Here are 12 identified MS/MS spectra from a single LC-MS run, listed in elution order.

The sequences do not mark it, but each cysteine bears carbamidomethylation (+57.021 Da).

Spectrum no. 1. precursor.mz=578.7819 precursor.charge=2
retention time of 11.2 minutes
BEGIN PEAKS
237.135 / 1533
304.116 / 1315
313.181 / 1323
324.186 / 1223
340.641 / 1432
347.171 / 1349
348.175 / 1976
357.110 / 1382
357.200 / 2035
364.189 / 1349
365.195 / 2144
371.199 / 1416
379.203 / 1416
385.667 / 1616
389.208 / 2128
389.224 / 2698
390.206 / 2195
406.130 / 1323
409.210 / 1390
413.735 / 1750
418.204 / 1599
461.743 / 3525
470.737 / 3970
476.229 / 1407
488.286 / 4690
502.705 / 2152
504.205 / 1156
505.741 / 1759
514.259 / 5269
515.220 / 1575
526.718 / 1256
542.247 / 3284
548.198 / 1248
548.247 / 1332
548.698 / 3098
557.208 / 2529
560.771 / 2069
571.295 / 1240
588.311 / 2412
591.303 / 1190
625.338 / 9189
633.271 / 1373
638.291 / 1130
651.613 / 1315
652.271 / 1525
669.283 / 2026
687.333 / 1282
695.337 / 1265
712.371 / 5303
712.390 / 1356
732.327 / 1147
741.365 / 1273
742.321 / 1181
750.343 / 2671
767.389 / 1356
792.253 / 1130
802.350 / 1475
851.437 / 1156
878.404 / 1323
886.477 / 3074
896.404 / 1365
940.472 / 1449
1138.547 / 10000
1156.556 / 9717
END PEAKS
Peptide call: ESDLSHVQNK 0.90
Peak assignments:
389.208 y3+
488.286 y4+
625.338 y5+
313.181 y5++
712.371 y6+
940.472 y8+
470.737 y8++
514.259 y9++
669.283 b6+
896.404 b8+
371.199 y3-H2O+
695.337 y6-NH3+
348.175 y6-NH3++
461.743 y8-H2O++
505.741 y9-NH3++
750.343 b7-H2O+
878.404 b8-H2O+
304.116 a3+
1156.556 p+

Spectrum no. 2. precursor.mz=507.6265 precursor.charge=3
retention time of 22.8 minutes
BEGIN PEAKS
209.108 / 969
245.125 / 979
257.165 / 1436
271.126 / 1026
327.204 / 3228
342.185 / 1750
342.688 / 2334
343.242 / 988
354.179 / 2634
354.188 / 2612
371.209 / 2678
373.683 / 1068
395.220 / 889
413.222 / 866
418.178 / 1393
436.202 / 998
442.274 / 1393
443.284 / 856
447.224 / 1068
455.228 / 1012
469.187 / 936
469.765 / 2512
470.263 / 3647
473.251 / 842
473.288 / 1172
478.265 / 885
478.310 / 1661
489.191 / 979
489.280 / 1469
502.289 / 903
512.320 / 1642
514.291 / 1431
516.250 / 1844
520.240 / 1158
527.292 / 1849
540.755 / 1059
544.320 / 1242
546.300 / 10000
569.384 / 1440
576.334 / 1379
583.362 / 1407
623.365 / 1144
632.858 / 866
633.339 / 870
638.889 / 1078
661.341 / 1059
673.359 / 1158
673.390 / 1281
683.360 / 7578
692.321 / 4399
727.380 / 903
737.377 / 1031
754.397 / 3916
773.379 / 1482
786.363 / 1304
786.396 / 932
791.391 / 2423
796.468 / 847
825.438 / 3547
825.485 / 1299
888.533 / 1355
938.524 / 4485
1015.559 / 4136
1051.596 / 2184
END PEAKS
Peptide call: AGKNVIIAAHGNSLR 0.99
Peak assignments:
489.280 y4+
546.300 y5+
683.360 y6+
342.185 y6++
754.397 y7+
825.438 y8+
413.222 y8++
938.524 y9+
469.765 y9++
1051.596 y10+
632.858 y12++
257.165 b3+
371.209 b4+
583.362 b6+
737.377 y7-NH3+
354.179 b4-NH3+
1015.559 b11-NH3+
327.204 internal NVI

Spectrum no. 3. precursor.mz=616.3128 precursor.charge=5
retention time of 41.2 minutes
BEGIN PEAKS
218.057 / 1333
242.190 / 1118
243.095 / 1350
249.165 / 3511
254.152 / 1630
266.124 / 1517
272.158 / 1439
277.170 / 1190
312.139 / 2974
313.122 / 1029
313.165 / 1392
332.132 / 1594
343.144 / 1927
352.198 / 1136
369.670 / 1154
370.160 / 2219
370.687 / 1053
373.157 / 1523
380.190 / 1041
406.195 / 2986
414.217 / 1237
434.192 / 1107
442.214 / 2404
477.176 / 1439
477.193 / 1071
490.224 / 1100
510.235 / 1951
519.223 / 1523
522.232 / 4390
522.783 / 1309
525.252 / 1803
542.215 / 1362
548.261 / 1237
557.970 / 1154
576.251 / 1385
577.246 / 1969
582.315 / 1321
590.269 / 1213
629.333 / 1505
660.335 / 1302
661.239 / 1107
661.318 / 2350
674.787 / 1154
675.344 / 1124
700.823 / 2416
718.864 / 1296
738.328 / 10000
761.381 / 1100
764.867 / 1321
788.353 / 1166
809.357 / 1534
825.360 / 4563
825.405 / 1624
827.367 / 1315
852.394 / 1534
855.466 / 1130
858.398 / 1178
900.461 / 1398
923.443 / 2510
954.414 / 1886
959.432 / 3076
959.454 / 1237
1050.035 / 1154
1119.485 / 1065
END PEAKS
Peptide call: ALSDHHVYLEGTLLKPNMVTAGHACSQK 0.90
Peak assignments:
522.232 y4+
858.398 y8+
959.432 y9+
700.823 y13++
764.867 y14++
272.158 b3+
661.318 b6+
923.443 b8+
718.864 b13++
576.251 y5-NH3+
254.152 b3-H2O+
266.124 internal AGH
343.144 internal PNM
406.195 internal YLE
442.214 internal PNMV

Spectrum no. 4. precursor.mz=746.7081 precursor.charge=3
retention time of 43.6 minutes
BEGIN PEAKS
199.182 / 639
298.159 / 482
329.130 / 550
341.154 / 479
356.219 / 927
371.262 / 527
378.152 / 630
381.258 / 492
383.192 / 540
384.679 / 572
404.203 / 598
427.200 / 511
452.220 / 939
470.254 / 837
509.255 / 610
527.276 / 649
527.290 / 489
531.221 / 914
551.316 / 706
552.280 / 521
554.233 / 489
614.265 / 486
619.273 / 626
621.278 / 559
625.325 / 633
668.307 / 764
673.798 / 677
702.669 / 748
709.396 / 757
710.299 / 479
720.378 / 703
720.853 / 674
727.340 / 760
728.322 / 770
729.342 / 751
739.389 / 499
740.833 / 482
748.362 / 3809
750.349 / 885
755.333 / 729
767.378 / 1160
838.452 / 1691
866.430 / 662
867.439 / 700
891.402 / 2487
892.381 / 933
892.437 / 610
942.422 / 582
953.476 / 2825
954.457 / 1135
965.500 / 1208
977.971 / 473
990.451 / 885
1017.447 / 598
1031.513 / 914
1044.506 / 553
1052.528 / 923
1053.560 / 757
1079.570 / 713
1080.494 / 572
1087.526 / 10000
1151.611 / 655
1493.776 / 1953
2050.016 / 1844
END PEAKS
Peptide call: SVVLNSHTDVVPVYEEHWK 0.90
Peak assignments:
470.254 y3+
891.402 y6+
990.451 y7+
1087.526 y8+
838.452 b8+
953.476 b9+
1052.528 b10+
1151.611 b11+
720.378 b7-NH3+
1493.776 b14-NH3+

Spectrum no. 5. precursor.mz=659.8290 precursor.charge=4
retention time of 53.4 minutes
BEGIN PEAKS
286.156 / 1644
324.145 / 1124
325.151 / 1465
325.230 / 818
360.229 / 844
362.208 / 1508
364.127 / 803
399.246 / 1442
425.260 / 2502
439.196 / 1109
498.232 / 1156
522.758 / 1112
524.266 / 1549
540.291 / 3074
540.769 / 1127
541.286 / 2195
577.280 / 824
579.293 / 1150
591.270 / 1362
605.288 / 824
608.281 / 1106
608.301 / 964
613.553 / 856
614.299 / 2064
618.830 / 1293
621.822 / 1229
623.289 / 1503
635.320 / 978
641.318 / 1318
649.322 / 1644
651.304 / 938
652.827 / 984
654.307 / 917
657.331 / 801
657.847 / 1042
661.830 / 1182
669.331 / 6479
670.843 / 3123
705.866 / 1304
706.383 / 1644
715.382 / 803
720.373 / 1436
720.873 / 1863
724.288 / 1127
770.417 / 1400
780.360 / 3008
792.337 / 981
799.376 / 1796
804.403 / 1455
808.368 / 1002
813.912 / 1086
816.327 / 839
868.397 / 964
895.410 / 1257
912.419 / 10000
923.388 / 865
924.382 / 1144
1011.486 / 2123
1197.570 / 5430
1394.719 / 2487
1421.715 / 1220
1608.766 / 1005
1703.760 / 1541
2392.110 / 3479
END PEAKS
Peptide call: GIWHNENKTFLVWVNEEDHLR 0.99
Peak assignments:
425.260 y3+
540.291 y4+
669.331 y5+
912.419 y7+
1011.486 y8+
1197.570 y9+
608.301 b5+
540.769 b9++
614.299 b10++
670.843 b11++
720.373 b12++
780.360 y6-H2O+
591.270 b5-NH3+
605.288 b10-H2O++
661.830 b11-H2O++
804.403 b13-H2O++
286.156 internal VW
324.145 internal WH
360.229 internal FLV
362.208 internal TFL
720.873 b12++ 13C

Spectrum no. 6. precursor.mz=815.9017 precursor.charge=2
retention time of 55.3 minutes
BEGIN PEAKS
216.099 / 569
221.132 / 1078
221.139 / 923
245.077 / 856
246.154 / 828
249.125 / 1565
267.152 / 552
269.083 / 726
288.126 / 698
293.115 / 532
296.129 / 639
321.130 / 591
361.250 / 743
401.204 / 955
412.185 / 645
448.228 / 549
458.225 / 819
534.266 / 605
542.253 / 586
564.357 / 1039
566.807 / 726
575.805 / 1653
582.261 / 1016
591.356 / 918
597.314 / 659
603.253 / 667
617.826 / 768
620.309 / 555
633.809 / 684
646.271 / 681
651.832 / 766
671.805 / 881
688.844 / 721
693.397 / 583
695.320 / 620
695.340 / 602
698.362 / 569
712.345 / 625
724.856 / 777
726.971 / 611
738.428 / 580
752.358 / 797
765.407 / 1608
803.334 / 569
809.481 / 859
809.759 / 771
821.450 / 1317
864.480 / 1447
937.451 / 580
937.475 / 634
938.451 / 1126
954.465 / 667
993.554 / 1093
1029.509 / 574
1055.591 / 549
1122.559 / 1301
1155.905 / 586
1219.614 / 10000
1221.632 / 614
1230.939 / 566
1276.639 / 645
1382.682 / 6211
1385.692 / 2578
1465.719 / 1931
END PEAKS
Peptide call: TFYPEEVSSMVLTK 0.85; else another sequence or form 0.15
Peak assignments:
361.250 y3+
591.356 y5+
765.407 y7+
864.480 y8+
1122.559 y10+
1219.614 y11+
1382.682 y12+
249.125 b2+
412.185 b3+
221.132 a2+

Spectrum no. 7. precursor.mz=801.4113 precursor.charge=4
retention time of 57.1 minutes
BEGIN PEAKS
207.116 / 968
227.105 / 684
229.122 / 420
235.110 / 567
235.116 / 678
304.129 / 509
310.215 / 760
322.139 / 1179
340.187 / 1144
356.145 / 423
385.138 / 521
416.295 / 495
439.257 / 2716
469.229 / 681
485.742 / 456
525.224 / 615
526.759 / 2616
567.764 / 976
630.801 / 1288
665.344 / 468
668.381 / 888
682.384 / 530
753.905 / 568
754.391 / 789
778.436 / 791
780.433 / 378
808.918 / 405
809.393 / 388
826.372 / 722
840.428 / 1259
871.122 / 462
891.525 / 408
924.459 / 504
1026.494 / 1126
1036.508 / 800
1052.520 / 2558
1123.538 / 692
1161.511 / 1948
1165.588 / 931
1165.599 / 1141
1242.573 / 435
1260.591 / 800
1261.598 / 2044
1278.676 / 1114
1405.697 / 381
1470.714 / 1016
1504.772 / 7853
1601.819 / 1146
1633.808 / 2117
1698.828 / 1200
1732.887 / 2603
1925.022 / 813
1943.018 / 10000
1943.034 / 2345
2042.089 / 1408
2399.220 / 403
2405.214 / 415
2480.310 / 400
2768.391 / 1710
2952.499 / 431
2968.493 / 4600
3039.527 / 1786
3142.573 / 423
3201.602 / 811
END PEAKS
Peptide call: YASICQMHGIVPIVEPEILPDGDHDLKR 0.99
Peak assignments:
416.295 y3+
668.381 y5+
840.428 y7+
1052.520 y9+
526.759 y9++
1165.599 y10+
1278.676 y11+
1504.772 y13+
1633.808 y14+
1732.887 y15+
1943.018 y17+
2042.089 y18+
2480.310 y22+
2768.391 y24+
2968.493 y26+
3039.527 y27+
235.110 b2+
322.139 b3+
1161.511 b10+
1260.591 b11+
630.801 b11++
1470.714 b13+
1698.828 b15+
469.229 y8-H2O++
1925.022 y17-H2O+
304.129 b3-H2O+
1242.573 b11-H2O+
207.116 a2+
340.187 internal PEI
356.145 internal EPE
385.138 internal PDGD
439.257 internal PIVE

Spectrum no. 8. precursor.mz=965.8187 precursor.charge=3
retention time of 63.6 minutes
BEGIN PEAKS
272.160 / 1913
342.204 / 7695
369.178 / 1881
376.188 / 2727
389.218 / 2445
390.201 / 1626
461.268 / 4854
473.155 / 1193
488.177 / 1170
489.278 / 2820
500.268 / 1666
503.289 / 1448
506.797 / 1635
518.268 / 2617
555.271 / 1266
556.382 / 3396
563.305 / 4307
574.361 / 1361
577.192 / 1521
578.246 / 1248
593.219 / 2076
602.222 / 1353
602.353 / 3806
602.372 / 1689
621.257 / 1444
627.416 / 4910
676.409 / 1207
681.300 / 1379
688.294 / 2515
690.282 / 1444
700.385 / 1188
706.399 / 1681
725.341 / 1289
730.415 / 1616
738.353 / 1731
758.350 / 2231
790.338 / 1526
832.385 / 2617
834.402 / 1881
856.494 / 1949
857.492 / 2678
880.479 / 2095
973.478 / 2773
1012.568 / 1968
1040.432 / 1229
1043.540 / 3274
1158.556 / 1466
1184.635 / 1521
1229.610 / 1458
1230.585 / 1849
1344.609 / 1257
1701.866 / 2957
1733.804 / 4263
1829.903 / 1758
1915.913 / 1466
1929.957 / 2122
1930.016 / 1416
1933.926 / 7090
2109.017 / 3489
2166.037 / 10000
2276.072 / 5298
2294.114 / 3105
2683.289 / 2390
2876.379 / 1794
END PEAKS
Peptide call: IVEFLQGYDEITAMTGDGVNDAPALKK 0.90; else IVEFLQGFDEITAM(ox)TGDGVNDAPALKK 0.05
The evidence is split between these peptides.
Peak assignments, assuming the first:
556.382 y5+
627.416 y6+
856.494 y8+
1012.568 y10+
506.797 y10++
1184.635 y12+
1701.866 y17+
973.478 y19++
2109.017 y20+
2166.037 y21+
2294.114 y22+
2683.289 y25+
342.204 b3+
489.278 b4+
602.353 b5+
730.415 b6+
2276.072 y22-H2O+
574.361 a5+
376.188 internal VEF
389.218 internal FLQ
390.201 internal EFL

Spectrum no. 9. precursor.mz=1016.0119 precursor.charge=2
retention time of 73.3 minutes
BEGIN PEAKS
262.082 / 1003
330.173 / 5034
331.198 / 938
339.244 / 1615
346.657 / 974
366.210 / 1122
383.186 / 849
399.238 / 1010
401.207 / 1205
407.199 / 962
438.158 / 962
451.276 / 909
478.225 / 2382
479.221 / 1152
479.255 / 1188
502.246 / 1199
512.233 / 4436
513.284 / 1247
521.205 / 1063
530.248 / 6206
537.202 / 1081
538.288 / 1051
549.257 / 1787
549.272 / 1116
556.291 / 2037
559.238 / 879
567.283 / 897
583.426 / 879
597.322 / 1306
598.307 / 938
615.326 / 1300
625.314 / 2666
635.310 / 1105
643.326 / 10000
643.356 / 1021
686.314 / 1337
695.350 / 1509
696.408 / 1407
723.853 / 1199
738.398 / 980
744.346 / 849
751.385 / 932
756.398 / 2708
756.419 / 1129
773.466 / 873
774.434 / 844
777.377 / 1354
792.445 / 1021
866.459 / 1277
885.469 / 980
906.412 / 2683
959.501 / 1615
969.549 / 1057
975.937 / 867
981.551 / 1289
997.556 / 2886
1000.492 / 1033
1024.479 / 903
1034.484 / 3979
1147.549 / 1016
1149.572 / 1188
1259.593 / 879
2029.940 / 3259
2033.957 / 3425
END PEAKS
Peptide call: SLEAEILQLQEDLASSER 0.99
Peak assignments:
478.225 y4+
549.257 y5+
777.377 y7+
906.412 y8+
1034.484 y9+
1147.549 y10+
751.385 y13++
401.207 b4+
530.248 b5+
643.326 b6+
756.419 b7+
997.556 b9+
383.186 b4-H2O+
512.233 b5-H2O+
625.314 b6-H2O+
738.398 b7-H2O+
866.459 b8-H2O+

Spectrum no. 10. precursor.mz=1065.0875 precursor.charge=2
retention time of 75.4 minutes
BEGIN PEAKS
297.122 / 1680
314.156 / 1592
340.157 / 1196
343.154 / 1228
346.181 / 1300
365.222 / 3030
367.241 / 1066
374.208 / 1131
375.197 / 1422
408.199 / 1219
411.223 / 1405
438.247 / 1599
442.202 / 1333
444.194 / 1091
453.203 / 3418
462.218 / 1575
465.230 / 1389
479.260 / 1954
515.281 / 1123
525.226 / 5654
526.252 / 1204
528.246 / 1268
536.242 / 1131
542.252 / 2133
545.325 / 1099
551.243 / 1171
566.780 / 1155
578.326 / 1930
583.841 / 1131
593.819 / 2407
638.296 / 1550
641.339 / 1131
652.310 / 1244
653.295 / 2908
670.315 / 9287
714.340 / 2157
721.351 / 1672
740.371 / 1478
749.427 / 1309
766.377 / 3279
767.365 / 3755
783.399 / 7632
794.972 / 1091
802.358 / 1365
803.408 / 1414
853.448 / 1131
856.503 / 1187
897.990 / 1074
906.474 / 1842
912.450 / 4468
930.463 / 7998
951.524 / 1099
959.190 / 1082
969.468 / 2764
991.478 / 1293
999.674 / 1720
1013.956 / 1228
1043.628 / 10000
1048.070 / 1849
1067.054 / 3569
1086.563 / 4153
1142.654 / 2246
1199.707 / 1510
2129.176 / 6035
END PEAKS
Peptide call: QVENAKLFGVPVVVAVNAFK 0.90
Peak assignments:
365.222 y3+
479.260 y4+
578.326 y5+
1043.628 y10+
1199.707 y12+
542.252 b5+
453.203 b4-H2O+
525.226 b5-NH3+

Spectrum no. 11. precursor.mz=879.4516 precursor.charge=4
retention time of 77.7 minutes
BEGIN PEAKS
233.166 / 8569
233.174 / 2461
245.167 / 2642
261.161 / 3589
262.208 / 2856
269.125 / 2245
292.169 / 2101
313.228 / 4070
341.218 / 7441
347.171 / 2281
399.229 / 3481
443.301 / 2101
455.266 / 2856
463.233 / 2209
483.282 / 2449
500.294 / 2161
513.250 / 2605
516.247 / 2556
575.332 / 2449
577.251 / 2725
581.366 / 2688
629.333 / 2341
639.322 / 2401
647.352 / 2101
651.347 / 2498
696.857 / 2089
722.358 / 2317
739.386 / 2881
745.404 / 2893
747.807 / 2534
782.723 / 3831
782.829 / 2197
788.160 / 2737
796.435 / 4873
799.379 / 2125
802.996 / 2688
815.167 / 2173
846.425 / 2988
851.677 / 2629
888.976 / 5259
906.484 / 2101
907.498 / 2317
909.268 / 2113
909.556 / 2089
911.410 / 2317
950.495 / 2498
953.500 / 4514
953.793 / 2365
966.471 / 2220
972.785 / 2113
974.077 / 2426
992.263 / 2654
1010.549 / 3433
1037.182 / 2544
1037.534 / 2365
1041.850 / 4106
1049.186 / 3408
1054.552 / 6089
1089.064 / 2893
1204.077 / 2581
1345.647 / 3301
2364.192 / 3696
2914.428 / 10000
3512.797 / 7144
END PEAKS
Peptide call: LFIGGLSFDTTEQSLEDAFSKYGVITNVHVAR 0.90
Peak assignments:
796.435 y7+
455.266 y8++
888.976 y16++
953.500 y17++
745.404 y20+++
2914.428 y26+
261.161 b2+
950.495 b9+
233.166 a2+
341.218 internal IGGL

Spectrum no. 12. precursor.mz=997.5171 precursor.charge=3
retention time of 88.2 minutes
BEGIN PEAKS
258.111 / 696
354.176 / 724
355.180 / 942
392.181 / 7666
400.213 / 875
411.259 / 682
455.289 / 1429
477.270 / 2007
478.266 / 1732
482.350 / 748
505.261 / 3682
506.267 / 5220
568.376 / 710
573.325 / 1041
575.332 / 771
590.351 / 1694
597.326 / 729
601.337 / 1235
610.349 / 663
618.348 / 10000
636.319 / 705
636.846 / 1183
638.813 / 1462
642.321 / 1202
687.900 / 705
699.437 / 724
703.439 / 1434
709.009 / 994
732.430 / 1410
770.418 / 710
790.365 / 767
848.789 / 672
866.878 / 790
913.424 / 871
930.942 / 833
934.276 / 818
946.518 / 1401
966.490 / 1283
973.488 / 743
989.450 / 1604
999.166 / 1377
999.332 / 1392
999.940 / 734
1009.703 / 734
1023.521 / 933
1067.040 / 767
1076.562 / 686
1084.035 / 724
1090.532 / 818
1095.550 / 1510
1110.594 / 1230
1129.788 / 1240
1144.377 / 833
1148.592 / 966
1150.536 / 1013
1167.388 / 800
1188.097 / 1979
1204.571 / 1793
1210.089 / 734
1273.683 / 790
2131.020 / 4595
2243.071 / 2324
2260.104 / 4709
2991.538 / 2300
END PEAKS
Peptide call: LYDIILQSLAELSSLQGLEEDHTFQK 0.90
Peak assignments:
930.942 y16++
966.490 y17++
2260.104 y20+
392.181 b3+
505.261 b4+
618.348 b5+
946.518 b8+
506.267 y4-NH3+
2243.071 y20-NH3+
477.270 a4+
590.351 a5+

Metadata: The study characterises the host–parasite interface between Ligula intestinalis plerocercoids and their fish host, the common bream. Proteomes of tegumental washes from the parasite surface and of body cavity washes from infected and uninfected bream were compared, with each sample run in duplicate. Conditions of this sample: extract: PBS wash with protease inhibitors. The peptides come from proteins digested with trypsin. Note that the instrument was timsTOF Pro.